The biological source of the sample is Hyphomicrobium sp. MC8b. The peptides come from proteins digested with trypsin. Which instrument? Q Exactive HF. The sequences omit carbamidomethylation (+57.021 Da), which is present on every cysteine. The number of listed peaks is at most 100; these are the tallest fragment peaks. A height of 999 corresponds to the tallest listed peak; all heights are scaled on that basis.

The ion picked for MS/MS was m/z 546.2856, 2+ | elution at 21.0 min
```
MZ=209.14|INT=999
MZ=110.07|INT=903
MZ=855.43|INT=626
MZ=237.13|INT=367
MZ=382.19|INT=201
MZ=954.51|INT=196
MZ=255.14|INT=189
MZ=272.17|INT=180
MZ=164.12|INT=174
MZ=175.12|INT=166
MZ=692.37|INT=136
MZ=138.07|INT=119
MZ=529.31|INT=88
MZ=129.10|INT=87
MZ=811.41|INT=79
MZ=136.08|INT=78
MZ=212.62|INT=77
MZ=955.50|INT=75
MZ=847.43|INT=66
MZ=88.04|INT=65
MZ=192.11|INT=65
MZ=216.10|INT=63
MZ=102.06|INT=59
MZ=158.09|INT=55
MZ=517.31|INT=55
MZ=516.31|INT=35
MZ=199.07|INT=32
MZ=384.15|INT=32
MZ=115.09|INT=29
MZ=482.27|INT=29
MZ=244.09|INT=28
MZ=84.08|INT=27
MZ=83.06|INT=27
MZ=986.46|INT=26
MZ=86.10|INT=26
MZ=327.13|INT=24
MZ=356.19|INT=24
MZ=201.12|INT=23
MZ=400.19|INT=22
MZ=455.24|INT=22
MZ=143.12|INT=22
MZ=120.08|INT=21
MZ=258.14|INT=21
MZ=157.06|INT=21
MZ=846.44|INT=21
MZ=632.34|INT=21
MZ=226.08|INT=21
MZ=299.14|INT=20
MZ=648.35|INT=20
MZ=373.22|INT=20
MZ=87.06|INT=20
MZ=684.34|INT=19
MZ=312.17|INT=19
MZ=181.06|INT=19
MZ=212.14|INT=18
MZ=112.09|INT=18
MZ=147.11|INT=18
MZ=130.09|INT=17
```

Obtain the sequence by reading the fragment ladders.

Precursor at m/z 546.2856 and 2+, hence neutral mass 1090.557 Da.

From a start of water plus a proton (19.018), the y ions read from the C-terminal end:
y1 175.12: +156.10 = R
y2 272.17: +97.05 = P
y3 373.22: +101.05 = T
y 529.31: +156.09 = a gap (could be R, or G + V, in either order)
y 692.37: +163.06 = Y
y 855.43: +163.06 = Y
y 954.51: +99.08 = V
The last y ion falls 137.05 short of MH+, which corresponds to H

From the N-terminus, the b series, with one proton (1.007) as its origin:
b2 237.13: +236.12 = a gap (could be H + V, in either order)
b3 400.19: +163.06 = Y

These steps get as far as HVYY<gap 156.09>TPR, leaving the gaps open.

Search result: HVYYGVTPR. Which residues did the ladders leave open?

- GV: calculated 156.090, observed 156.09
Calculated mass 1090.556 Da; observed 1090.557 Da.

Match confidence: confident
Peak labels: 175.12 y1, 272.17 y2, 373.22 y3, 529.31 y5, 692.37 y6, 855.43 y7, 954.51 y8, 237.13 b2, 400.19 b3, 158.09 y1-NH3, 255.14 y2-NH3, 356.19 y3-NH3, 382.19 b3-H2O, 209.14 a2, 201.12 int(VT), 258.14 int(GVT), 299.14 int(YY-CO), 327.13 int(YY), 384.15 int(YYG), 110.07 immonium H, 112.09 immonium R-NH3, 136.08 immonium Y